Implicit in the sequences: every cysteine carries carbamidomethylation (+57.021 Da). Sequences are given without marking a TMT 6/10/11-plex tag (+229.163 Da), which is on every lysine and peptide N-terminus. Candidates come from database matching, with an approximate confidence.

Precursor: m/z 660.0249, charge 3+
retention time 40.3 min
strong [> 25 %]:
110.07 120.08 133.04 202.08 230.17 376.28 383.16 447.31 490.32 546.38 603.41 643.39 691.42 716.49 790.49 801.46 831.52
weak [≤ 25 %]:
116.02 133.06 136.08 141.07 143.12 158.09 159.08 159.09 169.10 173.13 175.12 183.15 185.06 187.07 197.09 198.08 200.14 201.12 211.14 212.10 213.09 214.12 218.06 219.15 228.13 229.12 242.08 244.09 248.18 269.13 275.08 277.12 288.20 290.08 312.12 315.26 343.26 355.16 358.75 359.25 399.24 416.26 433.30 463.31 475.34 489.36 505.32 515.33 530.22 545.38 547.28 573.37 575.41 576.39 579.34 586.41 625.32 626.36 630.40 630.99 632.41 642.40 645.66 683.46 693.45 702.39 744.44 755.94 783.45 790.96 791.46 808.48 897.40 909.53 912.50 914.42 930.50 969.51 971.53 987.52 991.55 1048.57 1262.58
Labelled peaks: 175.12: y1 +R | 288.20: y2 +L | 416.26: y3 +Q | 515.33: y4 +V | 643.39: y5 +Q | 744.44: y6 +T | 801.46: y7 +G | 930.50: y8 +E | 987.52: y9 +G | 1262.58: y11 +DC | 343.26: b1 +L | 490.32: b2 +F | 603.41: b3 +L | 716.49: b4 +I | 831.52: b5 +D | 991.55: b6 +C | 1048.57: b7 +G | 158.09: y1-NH3 | 399.24: y3-NH3 | 626.36: y5-NH3 | 783.45: y7-H2O | 912.50: y8-H2O | 969.51: y9-H2O | 315.26: a1 | 575.41: a3 | 244.09: internal GEG | 120.08: imm. F | 133.04: imm. C(cam) | 230.17: intact tag
Sequence: LFLIDCGEGTQVQLR
P(correct): 0.99
Formula: C84[13C]4H145N22[15N]O26S; Error: -1.4 ppm; Backbone bonds with an ion: 14 of 14; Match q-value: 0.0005; Protein: Ribonuclease Z (rnz, A0A411DLG1); Location: 32-46; Neutral mass: 1977.053 Da; Residues the ladder does not order: none

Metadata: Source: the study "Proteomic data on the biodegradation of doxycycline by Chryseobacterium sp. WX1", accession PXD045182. Species sampled: Chryseobacterium sp. P567. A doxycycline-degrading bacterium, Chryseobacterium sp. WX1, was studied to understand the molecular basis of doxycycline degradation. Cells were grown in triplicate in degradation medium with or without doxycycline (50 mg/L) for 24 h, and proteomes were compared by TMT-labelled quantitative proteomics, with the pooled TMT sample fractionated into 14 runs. Conditions of this sample: strain: WX1; material: cells; time: 24 h; medium: doxycycline degradation medium. Proteins were digested with trypsin. The spectra come from Orbitrap Exploris 480, and fragmentation was by HCD.